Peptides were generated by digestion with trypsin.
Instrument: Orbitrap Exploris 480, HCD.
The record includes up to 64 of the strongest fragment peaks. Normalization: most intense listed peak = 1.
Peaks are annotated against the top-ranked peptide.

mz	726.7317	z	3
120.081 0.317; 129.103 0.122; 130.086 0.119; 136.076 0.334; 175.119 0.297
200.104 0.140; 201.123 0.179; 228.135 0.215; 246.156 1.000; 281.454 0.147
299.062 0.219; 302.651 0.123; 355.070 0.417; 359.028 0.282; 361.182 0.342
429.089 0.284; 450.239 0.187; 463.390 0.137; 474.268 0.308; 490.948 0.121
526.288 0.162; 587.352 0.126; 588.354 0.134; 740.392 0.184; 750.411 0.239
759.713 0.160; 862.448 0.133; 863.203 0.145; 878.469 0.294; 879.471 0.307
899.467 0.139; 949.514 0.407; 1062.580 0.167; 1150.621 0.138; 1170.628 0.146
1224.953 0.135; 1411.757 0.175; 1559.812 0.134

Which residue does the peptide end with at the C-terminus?
R = arginine.

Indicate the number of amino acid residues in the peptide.
Residue count: 21.

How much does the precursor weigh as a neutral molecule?
Result 2177.173 Da; calc: (m/z − 1.00728) × 3.

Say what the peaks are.
- immonium Y, 136.076
- y1, 175.119
- int(AQ), 200.104
- int(VT), 201.123
- b2, 228.135
- y2, 246.156
- y3, 361.182
- y4, 474.268
- b5-NH3, 526.288
- y5, 587.352
- b8-H2O, 740.392
- y6, 750.411
- y7, 878.469
- y7 iso1, 879.471
- y8, 949.514
- y9, 1062.580
- b15-NH3, 1411.757

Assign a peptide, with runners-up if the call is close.
QVTITGSAASISLAQYLIN(deam)AR
Estimated confidence: high

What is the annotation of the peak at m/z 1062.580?
m/z 1062.580 = y9; the last 9 residues (LAQYLINAR), charge 1+.

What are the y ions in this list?
y1, y2, y3, y4, y5, y6, y7, y8 and y9.